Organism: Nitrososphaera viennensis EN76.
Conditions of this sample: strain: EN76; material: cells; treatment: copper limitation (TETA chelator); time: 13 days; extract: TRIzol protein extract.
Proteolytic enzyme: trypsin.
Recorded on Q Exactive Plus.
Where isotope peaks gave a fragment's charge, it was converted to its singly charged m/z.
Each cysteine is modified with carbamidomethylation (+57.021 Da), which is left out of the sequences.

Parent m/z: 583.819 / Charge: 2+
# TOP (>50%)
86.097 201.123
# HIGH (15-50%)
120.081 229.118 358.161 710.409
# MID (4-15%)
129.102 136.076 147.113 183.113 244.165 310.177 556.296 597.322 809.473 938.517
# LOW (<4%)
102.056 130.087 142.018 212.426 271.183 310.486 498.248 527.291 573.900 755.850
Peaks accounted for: y(1) +K = 147.113; y(2) +Y = 310.177; y(5) +SSL = 597.322; y(6) +L = 710.409; y(7) +V = 809.473; y(8) +E = 938.517; b(2) +DL = 229.118; b(3) +E = 358.161; y(1)-H2O = 129.102; y(1)-NH3 = 130.087; a(2) = 201.123; immonium L/I = 86.097; immonium E = 102.056; immonium Y = 136.076
ID: DLEVLSSLYK, probability 99%
Elemental formula: C53H87N11O18; Theoretical neutral mass: 1165.6231 Da; Explained intensity: 80%; Protein's organism: Nitrososphaera viennensis; Measured neutral mass: 1165.623 Da; Residues the ladder does not order: D1-L2, S6-L8